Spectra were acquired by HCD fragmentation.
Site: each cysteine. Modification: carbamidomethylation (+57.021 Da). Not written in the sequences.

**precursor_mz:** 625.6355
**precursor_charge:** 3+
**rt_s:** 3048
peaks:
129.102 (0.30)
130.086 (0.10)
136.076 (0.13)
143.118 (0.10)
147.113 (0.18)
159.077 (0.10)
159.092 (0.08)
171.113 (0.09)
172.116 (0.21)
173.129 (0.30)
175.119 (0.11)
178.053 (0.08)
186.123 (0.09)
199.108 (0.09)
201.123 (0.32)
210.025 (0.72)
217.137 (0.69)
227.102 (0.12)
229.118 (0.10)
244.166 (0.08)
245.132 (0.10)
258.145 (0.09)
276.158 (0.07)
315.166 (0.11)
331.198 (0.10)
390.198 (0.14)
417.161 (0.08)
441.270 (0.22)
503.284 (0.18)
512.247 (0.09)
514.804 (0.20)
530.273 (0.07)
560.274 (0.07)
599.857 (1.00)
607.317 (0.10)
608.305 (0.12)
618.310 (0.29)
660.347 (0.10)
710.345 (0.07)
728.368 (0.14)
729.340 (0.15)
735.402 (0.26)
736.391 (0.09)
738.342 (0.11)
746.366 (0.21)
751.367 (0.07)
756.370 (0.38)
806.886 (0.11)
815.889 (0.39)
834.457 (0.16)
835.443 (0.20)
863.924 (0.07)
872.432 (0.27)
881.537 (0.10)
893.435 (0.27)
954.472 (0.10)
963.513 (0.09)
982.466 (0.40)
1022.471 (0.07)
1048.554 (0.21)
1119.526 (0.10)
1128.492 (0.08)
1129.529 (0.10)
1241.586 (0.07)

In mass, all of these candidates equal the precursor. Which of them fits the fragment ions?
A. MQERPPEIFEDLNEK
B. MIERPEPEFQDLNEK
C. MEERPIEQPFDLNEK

B.

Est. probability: 0.99
Matched peaks: a2 at 217.14, b8 at 982.47, y13++ at 815.89, b6 at 756.37, int DL-CO at 201.12, y1-H2O at 129.10, y5 at 618.31, y14++ at 872.43, y7 at 893.44, y6 at 746.37, y1 at 147.11, y4 at 503.28, y6-NH3 at 729.34, y3 at 390.20, int PE at 227.10, y13-H2O++ at 806.89, b2 at 245.13, int DL at 229.12, y1-NH3 at 130.09, a8 at 954.47, b9 at 1129.53, y9 at 1119.53, int ERPE at 512.25, int PE-CO at 199.11, y2-H2O at 258.15, y9++ at 560.27, y8 at 1022.47, b4 at 530.27, y12++ at 751.37, y2 at 276.16, y14-NH3++ at 863.92